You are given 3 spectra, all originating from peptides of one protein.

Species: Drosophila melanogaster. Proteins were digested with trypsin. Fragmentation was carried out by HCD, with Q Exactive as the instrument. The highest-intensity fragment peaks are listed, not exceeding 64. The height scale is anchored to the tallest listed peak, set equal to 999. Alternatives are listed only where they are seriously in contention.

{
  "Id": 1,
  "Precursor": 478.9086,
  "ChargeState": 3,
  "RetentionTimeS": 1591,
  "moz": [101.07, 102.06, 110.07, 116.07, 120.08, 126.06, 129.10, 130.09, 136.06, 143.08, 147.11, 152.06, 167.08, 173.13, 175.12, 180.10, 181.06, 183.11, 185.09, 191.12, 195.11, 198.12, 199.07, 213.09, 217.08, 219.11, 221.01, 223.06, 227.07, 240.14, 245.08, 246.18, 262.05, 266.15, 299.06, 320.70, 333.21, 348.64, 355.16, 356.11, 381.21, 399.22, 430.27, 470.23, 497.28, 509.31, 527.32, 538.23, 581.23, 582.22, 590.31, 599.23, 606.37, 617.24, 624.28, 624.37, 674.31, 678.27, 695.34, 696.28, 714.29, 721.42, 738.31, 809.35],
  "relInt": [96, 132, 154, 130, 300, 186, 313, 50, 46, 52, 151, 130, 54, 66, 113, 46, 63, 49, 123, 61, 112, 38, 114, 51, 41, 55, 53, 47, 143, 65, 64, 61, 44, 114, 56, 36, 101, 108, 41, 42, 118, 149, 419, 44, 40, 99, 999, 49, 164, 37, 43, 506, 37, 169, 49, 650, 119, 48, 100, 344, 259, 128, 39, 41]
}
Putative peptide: EDEKDPPPPPSVK (prob. 99%)
Labelled peaks:
- y5, 527.32
- y6, 624.37
- b5-H2O, 599.23
- y4, 430.27
- b6-H2O, 696.28
- y1-H2O, 129.10
- b6, 714.29
- b5, 617.24
- y1, 147.11
- b2-H2O, 227.07
- a1, 102.06
- y7, 721.42
- int. PS, 185.09
- int. PPSV, 381.21
- int. PP, 195.11
- b6-H2O^2, 348.64
- y3, 333.21
- y5-H2O, 509.31
- b2, 245.08
- y2, 246.18
- int. PS-H2O, 167.08
- int. DP, 213.09
- y1-NH3, 130.09
- int. EKDP, 470.23
- b3-H2O, 356.11
- a2, 217.08
- y6-H2O, 606.37

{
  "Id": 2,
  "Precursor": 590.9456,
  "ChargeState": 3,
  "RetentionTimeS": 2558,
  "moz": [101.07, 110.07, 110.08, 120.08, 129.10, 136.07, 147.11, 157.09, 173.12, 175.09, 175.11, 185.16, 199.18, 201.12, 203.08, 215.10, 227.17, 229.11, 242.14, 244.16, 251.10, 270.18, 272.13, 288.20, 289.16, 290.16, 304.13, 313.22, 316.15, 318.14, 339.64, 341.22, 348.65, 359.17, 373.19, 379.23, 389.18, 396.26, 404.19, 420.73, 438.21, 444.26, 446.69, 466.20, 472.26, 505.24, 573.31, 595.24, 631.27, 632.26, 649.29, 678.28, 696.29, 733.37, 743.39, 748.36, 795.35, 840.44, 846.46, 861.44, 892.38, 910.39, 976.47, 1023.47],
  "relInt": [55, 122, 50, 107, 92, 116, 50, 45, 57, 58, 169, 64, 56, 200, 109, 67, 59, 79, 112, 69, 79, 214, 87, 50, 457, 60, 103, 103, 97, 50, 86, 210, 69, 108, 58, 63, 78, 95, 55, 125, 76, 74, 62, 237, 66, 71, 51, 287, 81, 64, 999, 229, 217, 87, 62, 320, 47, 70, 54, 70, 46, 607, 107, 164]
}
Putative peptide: HGDGVETVDLVGSTDNR (prob. 99%)
Labelled peaks:
- y6, 649.29
- b9, 910.39
- y2, 289.16
- y7, 748.36
- b6, 595.24
- b5, 466.20
- b7-H2O, 678.28
- b7, 696.29
- int. LVG, 270.18
- b10, 1023.47
- y9, 976.47
- int. TVD, 316.15
- b7-H2O^2, 339.64
- y6-H2O, 631.27
- b8-H2O^2, 389.18
- a5, 438.21
- y4, 505.24
- y8, 861.44
- b7^2, 348.65
- y6-NH3, 632.26
- b9-H2O^2, 446.69
- y3, 404.19
- b9-H2O, 892.38

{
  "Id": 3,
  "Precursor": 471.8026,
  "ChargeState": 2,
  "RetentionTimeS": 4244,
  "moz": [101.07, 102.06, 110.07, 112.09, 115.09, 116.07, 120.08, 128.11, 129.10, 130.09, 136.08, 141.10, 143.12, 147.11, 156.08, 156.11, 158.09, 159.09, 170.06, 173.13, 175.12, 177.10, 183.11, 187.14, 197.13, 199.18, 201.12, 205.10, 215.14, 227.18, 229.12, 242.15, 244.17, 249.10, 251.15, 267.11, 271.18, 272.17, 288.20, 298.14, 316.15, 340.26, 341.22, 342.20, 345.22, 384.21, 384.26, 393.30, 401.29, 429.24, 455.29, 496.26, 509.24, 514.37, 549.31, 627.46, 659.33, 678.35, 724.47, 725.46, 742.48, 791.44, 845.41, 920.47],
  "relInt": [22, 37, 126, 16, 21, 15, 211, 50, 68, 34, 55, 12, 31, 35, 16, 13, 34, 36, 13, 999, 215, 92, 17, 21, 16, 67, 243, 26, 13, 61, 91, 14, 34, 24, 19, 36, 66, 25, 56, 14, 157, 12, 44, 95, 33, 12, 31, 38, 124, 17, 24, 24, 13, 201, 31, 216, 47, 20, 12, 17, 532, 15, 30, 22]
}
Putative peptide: SLDLLILR (prob. 99%)
Labelled peaks:
- a2, 173.13
- y6, 742.48
- b2, 201.12
- y5, 627.46
- y1, 175.12
- y4, 514.37
- b3, 316.15
- y3, 401.29
- int. LDL, 342.20
- int. LD, 229.12
- int. LL-CO, 199.18
- y2-NH3, 271.18
- int. LL, 227.18
- y2, 288.20
- y1-NH3, 158.09
- y3-NH3, 384.26
- int. LDLL, 455.29
- b2-H2O, 183.11
- y6-NH3, 725.46
- b4, 429.24
- immonium R-NH3, 112.09
- b3-H2O, 298.14
- y6-H2O, 724.47
- int. LLI, 340.26

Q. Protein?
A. THO complex subunit 2 (tho2, E2QCS8).